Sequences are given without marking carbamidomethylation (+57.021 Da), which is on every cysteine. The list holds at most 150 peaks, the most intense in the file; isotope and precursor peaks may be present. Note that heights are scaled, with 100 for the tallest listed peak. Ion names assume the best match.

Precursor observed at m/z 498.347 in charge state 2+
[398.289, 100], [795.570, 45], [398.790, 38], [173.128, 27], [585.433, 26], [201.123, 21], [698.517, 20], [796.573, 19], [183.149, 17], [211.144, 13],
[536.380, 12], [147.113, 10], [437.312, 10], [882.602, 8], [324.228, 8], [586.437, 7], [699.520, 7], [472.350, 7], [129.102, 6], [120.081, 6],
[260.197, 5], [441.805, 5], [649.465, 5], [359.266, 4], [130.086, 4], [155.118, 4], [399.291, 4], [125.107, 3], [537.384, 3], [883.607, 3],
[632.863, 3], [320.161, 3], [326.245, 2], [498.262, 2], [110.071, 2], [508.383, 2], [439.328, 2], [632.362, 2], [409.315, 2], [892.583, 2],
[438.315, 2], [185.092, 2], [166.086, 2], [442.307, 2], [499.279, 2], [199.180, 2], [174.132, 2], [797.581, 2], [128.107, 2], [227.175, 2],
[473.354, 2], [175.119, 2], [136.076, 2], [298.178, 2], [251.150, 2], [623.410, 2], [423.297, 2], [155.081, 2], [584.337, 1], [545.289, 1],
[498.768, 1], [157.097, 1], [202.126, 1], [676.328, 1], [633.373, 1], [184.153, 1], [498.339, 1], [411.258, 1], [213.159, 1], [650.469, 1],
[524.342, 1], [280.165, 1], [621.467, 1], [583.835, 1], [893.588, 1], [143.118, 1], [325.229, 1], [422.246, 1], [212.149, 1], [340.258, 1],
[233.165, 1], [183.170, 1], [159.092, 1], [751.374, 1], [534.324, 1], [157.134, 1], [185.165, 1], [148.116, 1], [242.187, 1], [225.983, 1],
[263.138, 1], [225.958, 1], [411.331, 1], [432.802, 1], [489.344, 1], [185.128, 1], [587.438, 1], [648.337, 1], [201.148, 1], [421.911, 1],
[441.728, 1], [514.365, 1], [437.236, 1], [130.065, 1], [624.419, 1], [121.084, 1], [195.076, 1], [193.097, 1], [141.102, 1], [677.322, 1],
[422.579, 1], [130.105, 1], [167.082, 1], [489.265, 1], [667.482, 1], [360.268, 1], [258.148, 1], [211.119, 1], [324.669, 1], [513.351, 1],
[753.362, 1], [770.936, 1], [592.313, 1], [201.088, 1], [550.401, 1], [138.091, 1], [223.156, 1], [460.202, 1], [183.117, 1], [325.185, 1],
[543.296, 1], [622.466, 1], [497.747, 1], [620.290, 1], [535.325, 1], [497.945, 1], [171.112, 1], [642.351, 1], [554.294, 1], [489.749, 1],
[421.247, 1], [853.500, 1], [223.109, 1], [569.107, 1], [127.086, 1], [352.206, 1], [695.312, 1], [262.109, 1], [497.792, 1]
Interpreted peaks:
* 147.113 = y1 +K
* 260.197 = y2 +L
* 359.266 = y3 +V
* 472.350 = y4 +L
* 585.433 = y5 +L
* 698.517 = y6 +L
* 795.570 = y7 +P
* 398.289 = y7²⁺
* 882.602 = y8 +S
* 441.805 = y8²⁺
* 201.123 = b2 +LS
* 298.178 = b3 +P
* 411.258 = b4 +L
* 524.342 = b5 +L
* 129.102 = y1-H2O
* 130.086 = y1-NH3
* 242.187 = y2-H2O
* 432.802 = y8-H2O²⁺
* 280.165 = b3-H2O
* 173.128 = a2
* 489.344 = precursor-H2O²⁺
* 157.097 = int(SP-CO)
* 167.082 = int(SP-H2O)
* 183.149 = int(PL-CO)
* 185.092 = int(SP)
* 185.165 = int(LV-CO)
* 199.180 = int(LL-CO)
* 211.144 = int(PL)
* 213.159 = int(LV)
* 227.175 = int(LL)
* 324.228 = int(PLL)
* 326.245 = int(LLV)
* 340.258 = int(LLL)
* 437.312 = int(PLLL)
* 439.328 = int(LLLV)
* 536.380 = int(PLLLV)
* 649.465 = int(PLLLVL)
* 130.105 = y1-H2O+i
* 148.116 = y1+i
* 174.132 = a2+i
* 184.153 = int(PL-CO)+i
* 202.126 = b2+i
* 212.149 = int(PL)+i
* 325.229 = int(PLL)+i
* 360.268 = y3+i
* 398.790 = y7²⁺+i
* 399.291 = y7²⁺+2i
* 438.315 = int(PLLL)+i
* 442.307 = y8²⁺+i
* 473.354 = y4+i
* 537.384 = int(PLLLV)+i
* 586.437 = y5+i
* 587.438 = y5+2i
* 650.469 = int(PLLLVL)+i
* 699.520 = y6+i
* 796.573 = y7+i
* 797.581 = y7+2i
* 883.607 = y8+i
Best hit: LSPLLLVLK - 99%
Mods: none
Chemical formula: C49H90N10O11
Theoretical neutral mass: 994.6791 Da
Bond coverage: 8 of 8
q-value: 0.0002
Observed mass: 994.679 Da

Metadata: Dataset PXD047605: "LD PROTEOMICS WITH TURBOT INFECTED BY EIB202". Source organism: Scophthalmus maximus. Recorded for this sample: material: liver lipid droplets; time: 48 hours post-injection; treatment: PBS injection (control). Digestion of the proteins employed trypsin. Acquired on Q Exactive HF with HCD.